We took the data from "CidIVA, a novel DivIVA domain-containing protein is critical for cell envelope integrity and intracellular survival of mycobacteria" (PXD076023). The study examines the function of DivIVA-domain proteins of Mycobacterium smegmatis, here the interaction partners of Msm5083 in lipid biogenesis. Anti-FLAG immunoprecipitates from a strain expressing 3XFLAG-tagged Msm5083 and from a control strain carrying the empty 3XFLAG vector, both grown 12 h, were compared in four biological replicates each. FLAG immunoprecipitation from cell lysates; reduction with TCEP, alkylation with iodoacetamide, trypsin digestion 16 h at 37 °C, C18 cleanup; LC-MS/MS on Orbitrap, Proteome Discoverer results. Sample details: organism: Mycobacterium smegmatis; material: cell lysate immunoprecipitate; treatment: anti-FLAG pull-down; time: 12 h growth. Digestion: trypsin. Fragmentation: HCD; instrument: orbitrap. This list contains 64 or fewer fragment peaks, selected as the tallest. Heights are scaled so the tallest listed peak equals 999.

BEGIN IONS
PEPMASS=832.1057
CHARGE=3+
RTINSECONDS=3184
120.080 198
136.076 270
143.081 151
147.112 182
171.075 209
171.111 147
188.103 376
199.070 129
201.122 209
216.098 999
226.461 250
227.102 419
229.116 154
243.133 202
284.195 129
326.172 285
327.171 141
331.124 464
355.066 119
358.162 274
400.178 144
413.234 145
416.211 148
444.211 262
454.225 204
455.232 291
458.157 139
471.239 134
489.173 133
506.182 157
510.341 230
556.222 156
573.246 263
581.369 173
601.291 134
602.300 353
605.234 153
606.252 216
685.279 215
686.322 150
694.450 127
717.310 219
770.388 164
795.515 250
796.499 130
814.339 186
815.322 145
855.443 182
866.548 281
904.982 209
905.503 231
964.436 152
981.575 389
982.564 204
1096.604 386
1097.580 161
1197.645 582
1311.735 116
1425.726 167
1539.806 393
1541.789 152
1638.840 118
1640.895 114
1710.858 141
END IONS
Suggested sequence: NTDIEIVAVNDLTDN(deam)ATLAHLLK
P(correct): 98%
Mods: deamidation on N15; Precursor error: -0.4 ppm; Intensity explained: 53%; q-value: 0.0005; Residues whose order the peaks leave open: N1-T2, N10-L12, H20-L22
Annotated peaks: {"y1": 147.112, "internal VA": 171.111, "a2": 188.103, "b2-NH3": 199.070, "internal DI-CO": 201.122, "b2": 216.098, "internal DI": 229.116, "internal IE": 243.133, "internal IVA": 284.195, "b3": 331.124, "internal DIE": 358.162, "a4": 416.211, "b4": 444.211, "y4": 510.341, "b5-NH3": 556.222, "b5": 573.246, "y5": 581.369, "b6": 686.322, "y6": 694.450, "y7": 795.515, "y16++": 855.443, "y8": 866.548, "y17++": 904.982, "y9": 981.575, "y10": 1096.604, "y11": 1197.645, "y14": 1539.806, "y15": 1638.840}